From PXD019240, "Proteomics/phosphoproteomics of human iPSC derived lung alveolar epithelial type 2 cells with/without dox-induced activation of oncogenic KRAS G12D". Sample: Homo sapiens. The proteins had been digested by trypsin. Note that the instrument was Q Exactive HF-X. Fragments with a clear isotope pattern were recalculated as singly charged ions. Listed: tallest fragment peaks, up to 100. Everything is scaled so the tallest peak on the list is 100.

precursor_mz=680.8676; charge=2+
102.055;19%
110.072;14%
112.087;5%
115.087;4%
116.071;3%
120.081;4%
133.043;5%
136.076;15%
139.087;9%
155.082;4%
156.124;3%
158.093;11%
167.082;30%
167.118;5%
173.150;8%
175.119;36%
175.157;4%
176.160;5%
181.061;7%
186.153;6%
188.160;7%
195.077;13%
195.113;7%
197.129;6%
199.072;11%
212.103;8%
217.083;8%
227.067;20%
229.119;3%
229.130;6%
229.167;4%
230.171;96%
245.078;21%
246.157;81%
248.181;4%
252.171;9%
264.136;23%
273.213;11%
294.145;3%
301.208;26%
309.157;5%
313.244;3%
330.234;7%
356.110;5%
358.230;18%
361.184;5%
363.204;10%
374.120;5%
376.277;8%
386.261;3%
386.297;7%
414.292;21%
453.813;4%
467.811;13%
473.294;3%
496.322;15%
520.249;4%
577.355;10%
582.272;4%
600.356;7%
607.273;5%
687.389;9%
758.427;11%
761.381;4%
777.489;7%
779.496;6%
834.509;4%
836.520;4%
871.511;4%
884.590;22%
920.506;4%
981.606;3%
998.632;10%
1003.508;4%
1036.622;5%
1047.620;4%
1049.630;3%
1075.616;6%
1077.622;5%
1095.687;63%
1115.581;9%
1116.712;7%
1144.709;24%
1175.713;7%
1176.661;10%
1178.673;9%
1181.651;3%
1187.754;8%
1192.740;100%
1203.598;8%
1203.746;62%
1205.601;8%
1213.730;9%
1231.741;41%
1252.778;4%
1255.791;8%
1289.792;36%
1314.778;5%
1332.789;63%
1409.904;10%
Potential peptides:
#1 (+229.16)-QLESAIEDAR - 0.99
Mods: a TMT 6/10/11-plex tag on the N-terminus; Elemental formula: C54[13C]4H98N15[15N]O21; Monoisotopic mass: 1359.7197 Da; Precursor mass error: +0.7 ppm; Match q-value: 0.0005; Species: Homo sapiens; Observed mass: 1359.721 Da; Order not shown by the fragments: L2-E3
Fragment matches: y1+ at 175.119, y2+ at 246.157, y3+ at 361.184, y7+ at 761.381, y9+ at 1003.508, b1+ at 358.230, b3+ at 600.356, b4+ at 687.389, b5+ at 758.427, b6+ at 871.511, b8+ at 1115.581, y1-NH3+ at 158.093, y2-NH3+ at 229.130, a1+ at 330.234, imm(E) at 102.055, imm(R-NH3) at 112.087, tag ion at 230.171